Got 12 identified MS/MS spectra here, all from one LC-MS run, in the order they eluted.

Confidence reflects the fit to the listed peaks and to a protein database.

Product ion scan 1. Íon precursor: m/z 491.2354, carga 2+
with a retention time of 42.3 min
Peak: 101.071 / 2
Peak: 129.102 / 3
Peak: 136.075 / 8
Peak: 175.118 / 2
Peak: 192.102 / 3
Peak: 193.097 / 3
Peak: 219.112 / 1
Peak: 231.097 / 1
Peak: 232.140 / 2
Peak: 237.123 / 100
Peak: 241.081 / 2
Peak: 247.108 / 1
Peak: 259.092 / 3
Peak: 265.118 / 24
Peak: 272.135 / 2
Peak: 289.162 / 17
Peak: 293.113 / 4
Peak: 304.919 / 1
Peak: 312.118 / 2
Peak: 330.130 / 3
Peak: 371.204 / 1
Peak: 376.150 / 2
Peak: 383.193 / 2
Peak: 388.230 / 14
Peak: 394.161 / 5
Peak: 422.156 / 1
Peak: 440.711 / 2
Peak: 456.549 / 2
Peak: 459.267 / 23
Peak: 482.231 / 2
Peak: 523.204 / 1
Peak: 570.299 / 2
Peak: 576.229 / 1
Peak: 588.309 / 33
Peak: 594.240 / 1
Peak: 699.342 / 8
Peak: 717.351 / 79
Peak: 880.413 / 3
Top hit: TYEEAVGGR
Confidence: 99%
Matched peaks:
- Imm-Y, 136.075
- y1, 175.118
- EE-CO internal, 231.097
- y2, 232.140
- a2, 237.123
- EE-H2O internal, 241.081
- b2-H2O, 247.108
- EE internal, 259.092
- b2, 265.118
- y3-NH3, 272.135
- y3, 289.162
- YE internal, 293.113
- EEA-H2O internal, 312.118
- EEA internal, 330.130
- y4-NH3, 371.204
- b3-H2O, 376.150
- y4, 388.230
- b3, 394.161
- YEE internal, 422.156
- y8 2+, 440.711
- y5, 459.267
- precursor-H2O 2+, 482.231
- b4, 523.204
- y6-H2O, 570.299
- b5-H2O, 576.229
- y6, 588.309
- b5, 594.240
- y7-H2O, 699.342
- y7, 717.351
- y8, 880.413

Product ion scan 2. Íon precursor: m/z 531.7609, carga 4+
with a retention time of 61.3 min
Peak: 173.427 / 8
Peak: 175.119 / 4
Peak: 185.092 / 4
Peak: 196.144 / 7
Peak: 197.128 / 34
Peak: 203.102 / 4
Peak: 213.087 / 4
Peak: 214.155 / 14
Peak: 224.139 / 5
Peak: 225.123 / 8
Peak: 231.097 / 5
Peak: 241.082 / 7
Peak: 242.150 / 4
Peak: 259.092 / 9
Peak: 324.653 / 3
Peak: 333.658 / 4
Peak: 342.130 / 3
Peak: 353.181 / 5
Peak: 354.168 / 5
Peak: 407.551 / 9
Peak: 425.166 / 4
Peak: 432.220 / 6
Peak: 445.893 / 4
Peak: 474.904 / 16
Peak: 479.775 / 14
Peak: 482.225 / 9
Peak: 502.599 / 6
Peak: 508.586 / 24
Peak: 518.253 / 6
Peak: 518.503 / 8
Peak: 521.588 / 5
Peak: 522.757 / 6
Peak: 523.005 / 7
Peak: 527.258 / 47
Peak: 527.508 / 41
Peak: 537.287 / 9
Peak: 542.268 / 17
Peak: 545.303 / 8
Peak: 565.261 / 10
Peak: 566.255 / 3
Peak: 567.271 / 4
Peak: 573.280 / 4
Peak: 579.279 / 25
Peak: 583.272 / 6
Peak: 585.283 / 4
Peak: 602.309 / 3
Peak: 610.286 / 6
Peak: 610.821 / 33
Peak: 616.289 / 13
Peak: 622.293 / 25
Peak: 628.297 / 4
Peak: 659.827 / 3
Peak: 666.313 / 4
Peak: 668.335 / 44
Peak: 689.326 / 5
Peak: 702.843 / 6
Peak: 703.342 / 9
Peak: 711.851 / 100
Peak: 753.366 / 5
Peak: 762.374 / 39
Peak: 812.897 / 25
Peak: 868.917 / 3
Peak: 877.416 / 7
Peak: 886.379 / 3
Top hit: QIEETTSDFDREKLQER
Confidence: 99%
Matched peaks:
- y1, 175.119
- TT-H2O internal, 185.092
- TT internal, 203.102
- ET-H2O internal, 213.087
- a2, 214.155
- b2-H2O, 224.139
- b2-NH3, 225.123
- ET internal, 231.097
- EE-H2O internal, 241.082
- b2, 242.150
- EE internal, 259.092
- b3-H2O, 353.181
- b3-NH3, 354.168
- y9 3+, 407.551
- y3, 432.220
- y10 3+, 445.893
- y11 3+, 474.904
- y7 2+, 479.775
- b4-H2O, 482.225
- y12 3+, 508.586
- precursor-H2O 4+, 527.258
- precursor-NH3 4+, 527.508
- y8 2+, 537.287
- y13 3+, 542.268
- y4, 545.303
- b5-H2O, 583.272
- y14 3+, 585.283
- y9-NH3 2+, 602.309
- y9 2+, 610.821
- y15 3+, 628.297
- y10-NH3 2+, 659.827
- y10 2+, 668.335
- y11-H2O 2+, 702.843
- y11-NH3 2+, 703.342
- y11 2+, 711.851
- y12-H2O 2+, 753.366
- y12 2+, 762.374
- y13 2+, 812.897
- y14 2+, 877.416
- b8-H2O, 886.379

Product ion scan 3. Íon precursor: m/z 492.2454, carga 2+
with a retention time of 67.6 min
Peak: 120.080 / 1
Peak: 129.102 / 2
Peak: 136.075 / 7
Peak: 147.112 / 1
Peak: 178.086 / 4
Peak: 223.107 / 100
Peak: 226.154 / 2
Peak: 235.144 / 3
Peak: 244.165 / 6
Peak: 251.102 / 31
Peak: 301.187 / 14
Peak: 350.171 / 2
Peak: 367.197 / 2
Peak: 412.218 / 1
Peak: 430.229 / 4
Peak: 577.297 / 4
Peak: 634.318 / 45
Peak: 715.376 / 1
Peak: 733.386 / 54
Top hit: SYVGFEGPK
Confidence: 99%
Matched peaks:
- Imm-F, 120.080
- y1-H2O, 129.102
- Imm-Y, 136.075
- y1, 147.112
- a2, 223.107
- y2-H2O, 226.154
- y2, 244.165
- b2, 251.102
- y3, 301.187
- b3, 350.171
- y7 2+, 367.197
- y4-H2O, 412.218
- y4, 430.229
- y5, 577.297
- y6, 634.318
- y7-H2O, 715.376
- y7, 733.386

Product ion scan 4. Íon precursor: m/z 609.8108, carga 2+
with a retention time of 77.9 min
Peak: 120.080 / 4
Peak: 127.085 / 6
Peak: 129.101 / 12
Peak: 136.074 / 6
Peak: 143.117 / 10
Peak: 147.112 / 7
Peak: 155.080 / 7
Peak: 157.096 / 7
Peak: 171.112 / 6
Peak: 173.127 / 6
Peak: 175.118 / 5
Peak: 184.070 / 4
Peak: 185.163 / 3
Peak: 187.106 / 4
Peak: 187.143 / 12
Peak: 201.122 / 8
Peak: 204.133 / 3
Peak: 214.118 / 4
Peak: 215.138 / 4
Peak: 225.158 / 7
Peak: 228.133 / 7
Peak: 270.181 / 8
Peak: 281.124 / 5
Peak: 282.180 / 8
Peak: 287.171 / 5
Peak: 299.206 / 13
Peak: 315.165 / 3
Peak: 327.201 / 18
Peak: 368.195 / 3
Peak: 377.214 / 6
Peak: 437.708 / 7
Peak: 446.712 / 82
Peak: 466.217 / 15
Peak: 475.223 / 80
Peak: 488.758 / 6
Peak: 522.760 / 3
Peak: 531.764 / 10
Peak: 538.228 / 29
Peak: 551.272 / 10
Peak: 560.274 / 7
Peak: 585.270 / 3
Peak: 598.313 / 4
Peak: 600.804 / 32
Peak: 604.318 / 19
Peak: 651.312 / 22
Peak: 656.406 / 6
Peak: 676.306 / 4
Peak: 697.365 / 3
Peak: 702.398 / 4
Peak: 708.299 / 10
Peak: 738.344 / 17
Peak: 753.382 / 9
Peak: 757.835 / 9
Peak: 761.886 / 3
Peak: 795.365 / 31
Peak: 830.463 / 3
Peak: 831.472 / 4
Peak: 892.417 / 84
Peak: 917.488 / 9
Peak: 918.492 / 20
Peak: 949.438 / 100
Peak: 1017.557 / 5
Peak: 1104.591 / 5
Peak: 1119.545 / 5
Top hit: VGIGPGSIC[+58.0055]TTR
Confidence: 90%
Matched peaks:
- GP-CO internal, 127.085
- a2, 129.101
- GI-CO internal, 143.117
- GP internal, 155.080
- b2, 157.096
- GI internal, 171.112
- SI-CO internal, 173.127
- y1, 175.118
- SI internal, 201.122
- GIG internal, 228.133
- b3, 270.181
- a4, 299.206
- b4, 327.201
- y3, 377.214
- y8-H2O 2+, 437.708
- y8 2+, 446.712
- y9-H2O 2+, 466.217
- y9 2+, 475.223
- y10-H2O 2+, 522.760
- y10 2+, 531.764
- y4, 538.228
- y11-H2O 2+, 551.272
- y11 2+, 560.274
- precursor-H2O 2+, 600.804
- y5, 651.312
- y6, 738.344
- y7, 795.365
- y8, 892.417
- y9, 949.438
- y11, 1119.545

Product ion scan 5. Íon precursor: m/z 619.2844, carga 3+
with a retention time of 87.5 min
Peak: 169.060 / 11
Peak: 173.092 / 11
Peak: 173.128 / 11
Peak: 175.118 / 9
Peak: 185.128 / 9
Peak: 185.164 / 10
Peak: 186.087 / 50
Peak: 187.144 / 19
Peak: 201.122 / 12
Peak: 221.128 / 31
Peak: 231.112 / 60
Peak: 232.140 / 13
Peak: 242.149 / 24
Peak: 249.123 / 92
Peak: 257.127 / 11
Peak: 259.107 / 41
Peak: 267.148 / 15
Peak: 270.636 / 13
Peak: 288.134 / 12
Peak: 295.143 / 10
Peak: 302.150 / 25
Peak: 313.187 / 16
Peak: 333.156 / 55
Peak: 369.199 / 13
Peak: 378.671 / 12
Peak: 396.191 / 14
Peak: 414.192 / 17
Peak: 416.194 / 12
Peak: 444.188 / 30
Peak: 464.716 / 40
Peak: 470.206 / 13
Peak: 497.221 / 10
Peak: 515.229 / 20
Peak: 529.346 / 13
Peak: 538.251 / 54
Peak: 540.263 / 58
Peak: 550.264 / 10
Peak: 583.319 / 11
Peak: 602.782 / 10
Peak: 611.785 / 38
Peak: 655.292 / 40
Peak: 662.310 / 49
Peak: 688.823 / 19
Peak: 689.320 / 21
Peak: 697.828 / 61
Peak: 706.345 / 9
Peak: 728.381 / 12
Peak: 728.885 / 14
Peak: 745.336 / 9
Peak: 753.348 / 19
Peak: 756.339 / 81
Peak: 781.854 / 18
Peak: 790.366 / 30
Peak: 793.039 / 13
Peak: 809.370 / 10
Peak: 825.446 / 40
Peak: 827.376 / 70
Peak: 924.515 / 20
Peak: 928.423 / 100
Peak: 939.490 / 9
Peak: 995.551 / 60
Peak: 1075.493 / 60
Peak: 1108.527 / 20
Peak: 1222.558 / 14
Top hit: EFGQATFFTATDGNHGR
Confidence: 99%
Matched peaks:
- AT internal, 173.092
- y1, 175.118
- GQ internal, 186.087
- y2, 232.140
- a2, 249.123
- GQA internal, 257.127
- b2-H2O, 259.107
- FF-CO internal, 267.148
- y5 2+, 270.636
- FF internal, 295.143
- FGQ internal, 333.156
- y3, 369.199
- y7 2+, 378.671
- TFF internal, 396.191
- y8 2+, 414.192
- b4-H2O, 444.188
- y9 2+, 464.716
- b5-H2O, 515.229
- y10 2+, 538.251
- y5, 540.263
- y11-H2O 2+, 602.782
- y11 2+, 611.785
- y6, 655.292
- y12 2+, 662.310
- y13-H2O 2+, 688.823
- y13-NH3 2+, 689.320
- y13 2+, 697.828
- y14-NH3 2+, 753.348
- y7, 756.339
- y15-NH3 2+, 781.854
- y15 2+, 790.366
- y8-H2O, 809.370
- y8, 827.376
- b8, 928.423
- y10, 1075.493
- y11, 1222.558

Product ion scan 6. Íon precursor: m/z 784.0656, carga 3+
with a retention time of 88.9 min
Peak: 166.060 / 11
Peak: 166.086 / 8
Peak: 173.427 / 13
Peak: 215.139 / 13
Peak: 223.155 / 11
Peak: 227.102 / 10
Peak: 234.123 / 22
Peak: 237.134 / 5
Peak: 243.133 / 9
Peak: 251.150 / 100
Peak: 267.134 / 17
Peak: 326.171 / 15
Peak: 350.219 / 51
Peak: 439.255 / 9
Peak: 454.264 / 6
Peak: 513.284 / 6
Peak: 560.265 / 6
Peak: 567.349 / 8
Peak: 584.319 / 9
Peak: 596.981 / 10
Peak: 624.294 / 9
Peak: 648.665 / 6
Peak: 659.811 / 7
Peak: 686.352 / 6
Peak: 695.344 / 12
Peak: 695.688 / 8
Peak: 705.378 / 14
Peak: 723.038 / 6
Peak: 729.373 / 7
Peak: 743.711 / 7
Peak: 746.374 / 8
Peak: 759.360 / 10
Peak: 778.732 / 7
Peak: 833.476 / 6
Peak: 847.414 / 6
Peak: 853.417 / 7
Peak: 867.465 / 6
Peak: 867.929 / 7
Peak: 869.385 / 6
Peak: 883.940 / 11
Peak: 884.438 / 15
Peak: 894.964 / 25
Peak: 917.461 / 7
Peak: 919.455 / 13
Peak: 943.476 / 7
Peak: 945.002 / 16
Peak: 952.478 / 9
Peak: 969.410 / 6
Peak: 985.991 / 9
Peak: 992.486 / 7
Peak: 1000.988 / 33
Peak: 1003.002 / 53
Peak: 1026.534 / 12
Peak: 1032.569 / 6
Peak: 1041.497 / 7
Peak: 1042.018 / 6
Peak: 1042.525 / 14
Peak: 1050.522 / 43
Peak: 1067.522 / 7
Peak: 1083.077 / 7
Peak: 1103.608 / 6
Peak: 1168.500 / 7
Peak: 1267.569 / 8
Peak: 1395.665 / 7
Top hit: LHVYAGPDHEQAAQKPEVLTF
Confidence: 99%
Matched peaks:
- y1, 166.086
- LT internal, 215.139
- a2, 223.155
- PE internal, 227.102
- HV internal, 237.134
- b2, 251.150
- y2, 267.134
- PEV internal, 326.171
- b3, 350.219
- PEVL internal, 439.255
- KPEV internal, 454.264
- b4, 513.284
- b10 2+, 560.265
- b5, 584.319
- b11 2+, 624.294
- b12 2+, 659.811
- y6, 705.378
- y20 3+, 746.374
- b14 2+, 759.360
- y7, 833.476
- b8, 853.417
- y16 2+, 883.940
- y16 2+ 13C, 884.438
- y17 2+, 919.455
- b18 2+, 985.991
- y18 2+, 1000.988
- y9, 1032.569
- y19-NH3 2+, 1042.018
- b19 2+, 1042.525
- y19 2+, 1050.522
- y10, 1103.608

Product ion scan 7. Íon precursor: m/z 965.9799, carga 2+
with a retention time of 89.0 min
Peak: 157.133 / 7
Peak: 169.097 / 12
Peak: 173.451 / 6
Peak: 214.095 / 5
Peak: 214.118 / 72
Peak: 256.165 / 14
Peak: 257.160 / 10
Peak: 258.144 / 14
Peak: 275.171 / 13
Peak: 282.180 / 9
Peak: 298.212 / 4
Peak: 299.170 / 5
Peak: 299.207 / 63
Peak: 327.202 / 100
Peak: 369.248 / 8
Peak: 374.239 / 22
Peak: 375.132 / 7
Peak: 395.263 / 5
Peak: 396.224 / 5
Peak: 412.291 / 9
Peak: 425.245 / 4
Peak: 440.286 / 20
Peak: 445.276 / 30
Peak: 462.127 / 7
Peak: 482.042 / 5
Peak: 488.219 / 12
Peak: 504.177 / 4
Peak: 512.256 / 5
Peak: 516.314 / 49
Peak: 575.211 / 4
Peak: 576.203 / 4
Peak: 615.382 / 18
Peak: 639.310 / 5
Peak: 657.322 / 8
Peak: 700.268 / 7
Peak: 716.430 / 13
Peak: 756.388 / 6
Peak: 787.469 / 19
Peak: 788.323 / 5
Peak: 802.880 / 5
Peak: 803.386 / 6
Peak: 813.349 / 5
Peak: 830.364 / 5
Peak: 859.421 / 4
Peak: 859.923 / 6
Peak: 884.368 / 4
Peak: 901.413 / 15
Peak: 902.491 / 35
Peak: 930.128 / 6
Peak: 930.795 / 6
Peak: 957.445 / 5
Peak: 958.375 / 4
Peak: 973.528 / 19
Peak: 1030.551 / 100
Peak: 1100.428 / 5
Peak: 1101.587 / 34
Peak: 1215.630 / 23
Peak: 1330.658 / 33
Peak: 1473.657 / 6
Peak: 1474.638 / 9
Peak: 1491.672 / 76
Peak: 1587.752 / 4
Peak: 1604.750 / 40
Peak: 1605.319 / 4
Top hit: AAAIIC[+58.0055]DNAGADATVAAVQK
Confidence: 90%
Matched peaks:
- b3, 214.118
- AAI internal, 256.165
- y2-H2O, 257.160
- y2-NH3, 258.144
- y2, 275.171
- AII internal, 298.212
- AVQ internal, 299.170
- a4, 299.207
- b4, 327.202
- AAII internal, 369.248
- y3, 374.239
- a5, 412.291
- b5, 440.286
- y4, 445.276
- C[+58.0055]DNA internal, 462.127
- IC[+58.0055]DN internal, 504.177
- y5, 516.314
- y6, 615.382
- y14-NH3 2+, 657.322
- y7, 716.430
- y8, 787.469
- y16 2+, 802.880
- y16 2+ 13C, 803.386
- b8-NH3, 813.349
- b8, 830.364
- y17 2+, 859.421
- y17 2+ 13C, 859.923
- b9, 901.413
- y9, 902.491
- y10, 973.528
- y11, 1030.551
- y12, 1101.587
- y13, 1215.630
- y14, 1330.658
- y15-H2O, 1473.657
- y15-NH3, 1474.638
- y15, 1491.672
- y16, 1604.750

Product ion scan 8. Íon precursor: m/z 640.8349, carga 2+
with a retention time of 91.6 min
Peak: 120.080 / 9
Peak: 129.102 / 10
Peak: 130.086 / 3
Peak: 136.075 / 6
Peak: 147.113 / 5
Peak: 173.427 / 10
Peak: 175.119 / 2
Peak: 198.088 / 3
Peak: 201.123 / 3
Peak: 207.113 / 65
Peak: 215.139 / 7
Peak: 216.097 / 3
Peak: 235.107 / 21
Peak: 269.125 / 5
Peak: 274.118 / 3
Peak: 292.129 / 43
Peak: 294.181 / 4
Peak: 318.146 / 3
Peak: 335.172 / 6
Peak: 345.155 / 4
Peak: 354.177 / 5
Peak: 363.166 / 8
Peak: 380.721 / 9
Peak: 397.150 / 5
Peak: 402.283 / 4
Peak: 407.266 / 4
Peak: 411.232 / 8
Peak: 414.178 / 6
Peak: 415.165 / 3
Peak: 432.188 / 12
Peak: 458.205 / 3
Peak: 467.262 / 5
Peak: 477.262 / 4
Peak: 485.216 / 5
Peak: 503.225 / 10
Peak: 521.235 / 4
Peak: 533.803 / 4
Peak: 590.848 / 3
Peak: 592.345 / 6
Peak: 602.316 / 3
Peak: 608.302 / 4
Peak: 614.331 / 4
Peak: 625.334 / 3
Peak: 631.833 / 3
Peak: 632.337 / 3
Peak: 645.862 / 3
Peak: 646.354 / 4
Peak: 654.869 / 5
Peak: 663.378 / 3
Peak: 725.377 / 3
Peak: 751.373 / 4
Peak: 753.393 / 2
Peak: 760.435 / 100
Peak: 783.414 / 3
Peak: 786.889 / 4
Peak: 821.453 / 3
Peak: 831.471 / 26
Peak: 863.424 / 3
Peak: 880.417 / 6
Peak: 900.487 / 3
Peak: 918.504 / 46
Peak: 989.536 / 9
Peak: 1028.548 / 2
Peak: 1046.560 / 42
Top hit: SFGASAPAGQLFK
Confidence: 99%
Matched peaks:
- Imm-F, 120.080
- y1-H2O, 129.102
- y1-NH3, 130.086
- y1, 147.113
- GAS-H2O internal, 198.088
- a2, 207.113
- GAS internal, 216.097
- b2, 235.107
- b3-H2O, 274.118
- b3, 292.129
- y2, 294.181
- a4, 335.172
- b4-H2O, 345.155
- PAGQ internal, 354.177
- b4, 363.166
- y7 2+, 380.721
- y3, 407.266
- b5-H2O, 432.188
- PAGQL internal, 467.262
- b6-H2O, 503.225
- b6, 521.235
- y5, 592.345
- PAGQLF internal, 614.331
- precursor-H2O 2+, 631.833
- precursor-H2O 2+ 13C, 632.337
- y6-NH3, 646.354
- y6, 663.378
- y7, 760.435
- y8, 831.471
- y9-H2O, 900.487
- y9, 918.504
- y10, 989.536
- y11-H2O, 1028.548
- y11, 1046.560

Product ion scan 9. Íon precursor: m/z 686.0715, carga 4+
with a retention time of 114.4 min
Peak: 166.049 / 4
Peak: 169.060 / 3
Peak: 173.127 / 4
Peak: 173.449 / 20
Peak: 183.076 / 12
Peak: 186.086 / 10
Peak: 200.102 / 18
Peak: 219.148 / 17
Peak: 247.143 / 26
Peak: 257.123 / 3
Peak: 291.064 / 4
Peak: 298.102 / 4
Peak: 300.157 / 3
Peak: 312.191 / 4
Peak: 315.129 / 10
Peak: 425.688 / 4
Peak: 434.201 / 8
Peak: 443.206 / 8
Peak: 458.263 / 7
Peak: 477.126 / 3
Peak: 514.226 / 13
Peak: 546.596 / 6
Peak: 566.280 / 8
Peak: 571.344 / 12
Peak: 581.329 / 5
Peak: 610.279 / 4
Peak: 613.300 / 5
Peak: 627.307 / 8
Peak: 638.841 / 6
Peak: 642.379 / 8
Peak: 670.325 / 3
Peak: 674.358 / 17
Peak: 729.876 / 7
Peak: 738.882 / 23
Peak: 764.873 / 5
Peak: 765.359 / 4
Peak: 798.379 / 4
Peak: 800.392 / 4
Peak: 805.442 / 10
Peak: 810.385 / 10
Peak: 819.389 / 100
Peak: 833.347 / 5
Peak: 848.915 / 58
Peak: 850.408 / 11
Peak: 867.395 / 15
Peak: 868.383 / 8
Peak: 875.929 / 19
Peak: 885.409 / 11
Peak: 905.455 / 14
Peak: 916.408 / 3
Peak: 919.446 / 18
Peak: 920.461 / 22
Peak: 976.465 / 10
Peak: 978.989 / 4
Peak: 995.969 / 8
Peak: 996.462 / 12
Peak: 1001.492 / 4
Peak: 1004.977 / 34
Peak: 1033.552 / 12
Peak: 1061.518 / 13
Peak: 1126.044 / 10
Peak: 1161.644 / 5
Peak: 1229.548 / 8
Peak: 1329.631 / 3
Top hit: AQGQEIGNSLC[+58.0055]EEDKLDYALEMVK
Confidence: 90%
Matched peaks:
- b2-NH3, 183.076
- b2, 200.102
- b3, 257.123
- b5, 514.226
- b6-NH3, 610.279
- b6, 627.307
- b8, 798.379
- b9-H2O, 867.395
- b9-NH3, 868.383
- b9, 885.409

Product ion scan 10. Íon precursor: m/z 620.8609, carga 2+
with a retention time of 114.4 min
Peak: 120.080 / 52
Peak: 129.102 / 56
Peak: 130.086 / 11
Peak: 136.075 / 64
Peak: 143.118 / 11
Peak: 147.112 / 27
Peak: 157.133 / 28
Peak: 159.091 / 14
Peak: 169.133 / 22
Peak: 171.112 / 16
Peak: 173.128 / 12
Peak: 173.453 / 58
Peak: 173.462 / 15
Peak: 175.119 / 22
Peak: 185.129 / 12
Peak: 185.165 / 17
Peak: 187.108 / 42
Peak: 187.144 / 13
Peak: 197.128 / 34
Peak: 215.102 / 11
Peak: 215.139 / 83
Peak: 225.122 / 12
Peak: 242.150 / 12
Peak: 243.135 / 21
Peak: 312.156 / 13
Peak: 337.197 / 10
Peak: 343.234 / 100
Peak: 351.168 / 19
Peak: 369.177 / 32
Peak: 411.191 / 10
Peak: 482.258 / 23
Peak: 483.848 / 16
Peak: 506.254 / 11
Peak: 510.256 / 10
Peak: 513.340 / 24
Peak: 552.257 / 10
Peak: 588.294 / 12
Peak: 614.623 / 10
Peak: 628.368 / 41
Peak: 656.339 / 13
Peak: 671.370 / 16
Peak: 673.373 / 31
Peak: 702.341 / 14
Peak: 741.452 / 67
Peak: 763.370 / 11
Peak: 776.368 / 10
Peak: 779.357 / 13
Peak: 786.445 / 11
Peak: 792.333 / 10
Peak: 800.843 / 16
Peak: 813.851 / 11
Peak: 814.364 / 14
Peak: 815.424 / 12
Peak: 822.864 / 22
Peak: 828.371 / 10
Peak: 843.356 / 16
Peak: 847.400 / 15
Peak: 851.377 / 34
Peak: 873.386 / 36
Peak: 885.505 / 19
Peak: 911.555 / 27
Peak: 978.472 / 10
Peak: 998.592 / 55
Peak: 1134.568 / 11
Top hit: ELSGLLDGIPVK
Confidence: 99%
Matched peaks:
- y1-H2O, 129.102
- y1-NH3, 130.086
- y1, 147.112
- a2, 215.139
- b2-H2O, 225.122
- b2, 243.135
- b3-H2O, 312.156
- y3, 343.234
- b4-H2O, 369.177
- b5-H2O, 482.258
- y5, 513.340
- y6, 628.368
- y7, 741.452
- y9, 911.555
- y10, 998.592

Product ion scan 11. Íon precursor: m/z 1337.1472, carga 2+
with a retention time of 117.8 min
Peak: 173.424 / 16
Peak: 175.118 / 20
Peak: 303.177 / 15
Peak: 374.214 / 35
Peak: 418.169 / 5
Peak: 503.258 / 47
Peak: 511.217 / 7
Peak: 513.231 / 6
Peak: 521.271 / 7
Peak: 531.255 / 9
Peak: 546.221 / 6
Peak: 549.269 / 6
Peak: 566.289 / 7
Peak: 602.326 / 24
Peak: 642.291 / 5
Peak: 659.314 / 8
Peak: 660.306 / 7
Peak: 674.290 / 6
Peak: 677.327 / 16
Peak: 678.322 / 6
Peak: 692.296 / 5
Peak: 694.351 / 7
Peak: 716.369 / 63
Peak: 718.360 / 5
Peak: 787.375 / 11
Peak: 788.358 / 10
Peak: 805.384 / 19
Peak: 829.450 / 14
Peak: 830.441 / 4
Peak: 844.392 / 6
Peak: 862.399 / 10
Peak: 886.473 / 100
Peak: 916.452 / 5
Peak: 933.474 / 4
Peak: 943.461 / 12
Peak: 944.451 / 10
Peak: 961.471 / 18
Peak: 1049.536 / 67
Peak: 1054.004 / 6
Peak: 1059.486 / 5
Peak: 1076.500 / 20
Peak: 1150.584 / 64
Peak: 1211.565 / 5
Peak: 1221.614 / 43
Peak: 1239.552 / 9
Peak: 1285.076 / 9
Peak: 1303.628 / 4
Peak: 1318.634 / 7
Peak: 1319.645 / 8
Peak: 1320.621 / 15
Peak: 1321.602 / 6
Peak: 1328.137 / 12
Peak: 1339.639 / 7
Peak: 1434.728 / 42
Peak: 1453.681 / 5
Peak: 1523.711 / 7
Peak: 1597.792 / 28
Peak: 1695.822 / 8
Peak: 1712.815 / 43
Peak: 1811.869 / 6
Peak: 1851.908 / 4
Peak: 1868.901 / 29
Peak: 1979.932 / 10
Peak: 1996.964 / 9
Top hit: LGSSGFQQGVDYVNATYGLNVEAQR
Confidence: 98%
Matched peaks:
- y1, 175.118
- y2, 303.177
- y3, 374.214
- y4, 503.258
- a6, 521.271
- b6-H2O, 531.255
- b6, 549.269
- y5, 602.326
- b7-H2O, 659.314
- b7, 677.327
- y6, 716.369
- b8-H2O, 787.375
- b8-NH3, 788.358
- b8, 805.384
- y7, 829.450
- b9-H2O, 844.392
- b9, 862.399
- y8, 886.473
- a10, 933.474
- b10-H2O, 943.461
- b10-NH3, 944.451
- b10, 961.471
- y9, 1049.536
- y19-H2O 2+, 1054.004
- b11, 1076.500
- y10, 1150.584
- a12, 1211.565
- y11, 1221.614
- b12, 1239.552
- y12-NH3, 1318.634
- y12-NH3 13C, 1319.645
- b13-H2O, 1320.621
- b13-NH3, 1321.602
- precursor-H2O 2+, 1328.137
- y13, 1434.728
- b15, 1523.711
- y14, 1597.792
- y15, 1712.815
- y17, 1868.901
- y18-NH3, 1979.932
- y18, 1996.964

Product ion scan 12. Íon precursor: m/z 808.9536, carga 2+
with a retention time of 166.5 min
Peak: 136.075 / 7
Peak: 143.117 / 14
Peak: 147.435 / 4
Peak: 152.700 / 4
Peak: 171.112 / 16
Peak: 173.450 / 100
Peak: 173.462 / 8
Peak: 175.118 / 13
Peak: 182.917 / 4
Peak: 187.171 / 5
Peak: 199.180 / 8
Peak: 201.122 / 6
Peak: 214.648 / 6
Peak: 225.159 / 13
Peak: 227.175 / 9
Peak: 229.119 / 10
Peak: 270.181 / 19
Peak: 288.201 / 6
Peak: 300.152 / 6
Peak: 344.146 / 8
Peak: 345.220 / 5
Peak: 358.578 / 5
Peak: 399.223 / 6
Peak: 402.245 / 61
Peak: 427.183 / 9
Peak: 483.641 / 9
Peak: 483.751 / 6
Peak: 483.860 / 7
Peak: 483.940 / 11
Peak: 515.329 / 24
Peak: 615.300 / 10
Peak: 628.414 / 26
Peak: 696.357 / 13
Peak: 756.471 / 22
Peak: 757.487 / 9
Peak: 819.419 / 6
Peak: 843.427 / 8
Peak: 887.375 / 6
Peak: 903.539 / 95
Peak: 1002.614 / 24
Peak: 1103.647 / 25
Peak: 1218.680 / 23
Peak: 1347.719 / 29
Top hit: GLVEDTVFQLLGGLR
Confidence: 99%
Matched peaks:
- a2, 143.117
- b2, 171.112
- y1, 175.118
- LL-CO internal, 199.180
- TV internal, 201.122
- LL internal, 227.175
- VE internal, 229.119
- b3, 270.181
- y2, 288.201
- VED internal, 344.146
- y3, 345.220
- b4, 399.223
- y4, 402.245
- y5, 515.329
- b6, 615.300
- y6, 628.414
- b7-H2O, 696.357
- y7, 756.471
- b8-H2O, 843.427
- y8, 903.539
- y9, 1002.614
- y10, 1103.647
- y11, 1218.680
- y12, 1347.719

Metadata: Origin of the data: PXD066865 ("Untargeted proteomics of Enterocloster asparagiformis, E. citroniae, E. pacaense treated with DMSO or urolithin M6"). Study of urolithin metabolism by gut Enterocloster species. Cultures of E. asparagiformis, E. citroniae and E. pacaense were treated with urolithin M6 or DMSO vehicle, and untargeted proteomics was used to find proteins induced by the urolithin, leading to a 10-hydroxy urolithin dehydroxylase operon (uxd). Digestion enzyme: trypsin. Instrument | Orbitrap Fusion.